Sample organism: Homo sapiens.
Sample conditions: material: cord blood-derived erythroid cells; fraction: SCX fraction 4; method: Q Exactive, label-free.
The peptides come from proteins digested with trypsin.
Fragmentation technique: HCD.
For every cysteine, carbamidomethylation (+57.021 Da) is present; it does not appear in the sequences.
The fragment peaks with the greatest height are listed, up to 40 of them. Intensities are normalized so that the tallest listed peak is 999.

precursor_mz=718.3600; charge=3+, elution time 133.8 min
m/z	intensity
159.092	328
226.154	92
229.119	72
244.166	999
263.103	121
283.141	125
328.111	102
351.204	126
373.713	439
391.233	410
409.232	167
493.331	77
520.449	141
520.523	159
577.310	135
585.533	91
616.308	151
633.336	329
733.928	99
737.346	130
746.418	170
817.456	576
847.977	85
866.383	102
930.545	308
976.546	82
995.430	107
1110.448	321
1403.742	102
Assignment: PANPPGVLALLDEECWFPK [0.90]
Modified residues: only the fixed ones | Formula: C100H149N23O28S | Cleavages seen: 12 of 18 | Observed mass: 2152.058 Da
Fragment annotation:
159.092	328	immonium W
226.154	92	y2-H2O
229.119	72	int. LD
244.166	999	y2
263.103	121	?
283.141	125	b3
328.111	102	?
351.204	126	int. PPGV
373.713	439	?
391.233	410	y3
409.232	167	?
493.331	77	?
520.449	141	?
520.523	159	?
577.310	135	y4
585.533	91	?
616.308	151	b7-NH3
633.336	329	b7
733.928	99	?
737.346	130	y5
746.418	170	b8
817.456	576	b9
847.977	85	?
866.383	102	y6
930.545	308	b10
976.546	82	?
995.430	107	y7
1110.448	321	y8
1403.742	102	?